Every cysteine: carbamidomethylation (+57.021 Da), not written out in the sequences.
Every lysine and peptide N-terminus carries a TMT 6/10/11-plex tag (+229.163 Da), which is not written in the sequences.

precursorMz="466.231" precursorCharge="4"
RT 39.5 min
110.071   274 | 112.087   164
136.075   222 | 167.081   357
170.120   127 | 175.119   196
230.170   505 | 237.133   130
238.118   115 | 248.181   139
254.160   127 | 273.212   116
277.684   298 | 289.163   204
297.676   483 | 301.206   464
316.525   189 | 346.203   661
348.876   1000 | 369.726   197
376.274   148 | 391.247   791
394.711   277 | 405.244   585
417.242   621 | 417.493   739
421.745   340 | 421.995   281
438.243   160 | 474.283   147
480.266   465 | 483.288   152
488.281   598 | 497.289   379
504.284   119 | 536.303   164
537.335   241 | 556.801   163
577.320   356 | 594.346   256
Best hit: APRPSAPS(+79.97)PPPRS(+79.97)R
Posterior probability: 0.95
Also possible: none
Modified residues: phosphorylation on S8 and phosphorylation on S13; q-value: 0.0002; Protein match: LysM and putative peptidoglycan-binding domain-containing protein 2 (LYSMD2, Q8IV50); Location: 17-30; Protein's organism: Homo sapiens; Order not fixed by the main ion series: P2-R3, P4-S5, P7-S13
Fragment matches: 112.087: imm. R-NH3; 175.119: y1; 230.170: whole tag; 273.212: a1; 277.684: b3²⁺; 297.676: y5-H3PO4²⁺; 301.206: b1; 346.203: y6-H3PO4²⁺; 369.726: b5²⁺; 405.244: b6²⁺; 438.243: int PRPS; 488.281: b8-H3PO4²⁺; 497.289: y4-H3PO4; 537.335: b3-NH3; 594.346: y5-H3PO4

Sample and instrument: Species of origin: Homo sapiens. Experimental condition: material: biliary tract cancer cells; strain: KKU-100; time: 15 min; extract: Fe(III)-IMAC phosphopeptide enrichment. The protease used was trypsin. Measurements were performed with Q Exactive as the instrument.